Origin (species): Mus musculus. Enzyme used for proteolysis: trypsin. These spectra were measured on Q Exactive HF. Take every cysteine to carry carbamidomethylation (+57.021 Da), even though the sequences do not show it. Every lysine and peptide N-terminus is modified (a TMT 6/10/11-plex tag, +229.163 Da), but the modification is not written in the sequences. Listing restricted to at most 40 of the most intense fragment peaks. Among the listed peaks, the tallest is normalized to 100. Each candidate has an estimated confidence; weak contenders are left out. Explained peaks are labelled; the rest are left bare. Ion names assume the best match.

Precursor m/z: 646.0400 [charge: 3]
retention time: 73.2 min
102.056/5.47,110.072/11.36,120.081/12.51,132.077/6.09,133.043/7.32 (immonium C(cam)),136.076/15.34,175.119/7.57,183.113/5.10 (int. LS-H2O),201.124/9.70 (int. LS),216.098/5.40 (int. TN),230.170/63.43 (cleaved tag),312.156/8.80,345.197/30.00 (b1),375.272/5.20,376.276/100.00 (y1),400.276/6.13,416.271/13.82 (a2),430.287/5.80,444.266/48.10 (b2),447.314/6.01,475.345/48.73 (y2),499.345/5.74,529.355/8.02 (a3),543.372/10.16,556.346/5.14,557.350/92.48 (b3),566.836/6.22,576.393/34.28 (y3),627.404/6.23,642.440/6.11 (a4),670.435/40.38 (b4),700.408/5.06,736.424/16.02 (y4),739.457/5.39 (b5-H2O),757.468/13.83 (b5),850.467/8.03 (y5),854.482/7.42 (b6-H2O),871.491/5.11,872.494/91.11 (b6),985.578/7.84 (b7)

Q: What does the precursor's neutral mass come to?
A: Computed: 1935.098 Da. Method: (m/z − 1.00728) × 3.

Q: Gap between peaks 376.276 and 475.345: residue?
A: The separation is 99.069, consistent with valine (V) at residue mass 99.068.

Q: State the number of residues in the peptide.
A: Number of residues: 13.

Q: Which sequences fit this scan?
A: DVLLSDLTNCTVK
Confidence in the match: strong

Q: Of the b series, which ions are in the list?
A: b1, b2, b3, b4, b5, b6 and b7.

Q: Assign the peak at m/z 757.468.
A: Ion b5 is the peak at m/z 757.468: the first 5 residues (DVLLS), charge 1+.

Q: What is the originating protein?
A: Tubulin-specific chaperone C (Tbcc, Q8VCN9), residues 200 to 212.

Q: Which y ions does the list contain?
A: y1, y2, y3, y4 and y5.